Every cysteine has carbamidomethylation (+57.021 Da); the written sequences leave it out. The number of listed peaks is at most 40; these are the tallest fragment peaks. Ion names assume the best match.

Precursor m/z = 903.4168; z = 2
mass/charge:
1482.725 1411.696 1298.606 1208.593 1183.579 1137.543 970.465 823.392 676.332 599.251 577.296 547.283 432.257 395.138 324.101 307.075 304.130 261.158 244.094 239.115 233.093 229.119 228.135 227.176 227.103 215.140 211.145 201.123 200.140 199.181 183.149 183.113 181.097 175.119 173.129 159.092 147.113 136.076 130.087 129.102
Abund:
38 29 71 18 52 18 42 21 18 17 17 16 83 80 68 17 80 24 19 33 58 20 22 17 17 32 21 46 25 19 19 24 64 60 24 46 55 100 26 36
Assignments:
imm. Y	136.076
int(TV-CO)	173.129
y1	175.119
int(TV-H2O)	183.113
int(TV)	201.123
int(ID)	229.119
b2	324.101
b3	395.138
y4	432.257
y5	547.283
y6	676.332
y7	823.392
y8	970.465
y11	1183.579
y12	1298.606
y13	1411.696
y14	1482.725
Best candidate: YCAIDGGVFFEDGTVR
Reliability: near certain
Other contenders: none close
Mods: only the fixed ones
Theoretical neutral mass: 1804.8090 Da
Precursor error: +5.5 ppm
Backbone bonds with an ion: 10 of 15
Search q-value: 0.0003
Protein match: Nematode cuticle collagen N-terminal domain-containing protein (col-98, O17805)
Location: 288-303
Protein's organism: Caenorhabditis elegans
Neutral mass: 1804.819 Da

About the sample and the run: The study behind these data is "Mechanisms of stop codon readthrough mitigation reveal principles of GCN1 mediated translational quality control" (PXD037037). The study's record names Caenorhabditis elegans and Homo sapiens. Protease: trypsin. Precursors were fragmented using HCD; instrument: Q Exactive HF.